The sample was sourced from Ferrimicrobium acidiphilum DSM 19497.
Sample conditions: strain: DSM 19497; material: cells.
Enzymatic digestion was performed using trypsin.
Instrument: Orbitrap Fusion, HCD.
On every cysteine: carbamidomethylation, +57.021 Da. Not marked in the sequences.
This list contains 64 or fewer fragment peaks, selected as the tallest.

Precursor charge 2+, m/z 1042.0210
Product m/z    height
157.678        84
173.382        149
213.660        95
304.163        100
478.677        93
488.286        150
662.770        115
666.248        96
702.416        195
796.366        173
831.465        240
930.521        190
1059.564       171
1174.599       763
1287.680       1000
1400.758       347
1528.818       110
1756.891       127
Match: YYGGNQIIDQ(+0.98)VETLAIER
Match probability: 0.99
Next best: none close
Modified residues: deamidation on Q10; Elemental formula: C92H143N23O32; Theoretical neutral mass: 2082.0269 Da; Mass error: +0.2 ppm; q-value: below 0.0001; From protein: Serine hydroxymethyltransferase (glyA, A0A0D8FYN4); Location: 63-80; Species: Ferrimicrobium acidiphilum; Observed mass: 2082.027 Da
Interpreted peaks:
y2: 304.163
y4: 488.286
y6: 702.416
y7: 831.465
y8: 930.521
y9: 1059.564
y10: 1174.599
y11: 1287.680
y12: 1400.758
y13: 1528.818
y16: 1756.891
b7: 796.366
b6-NH3: 666.248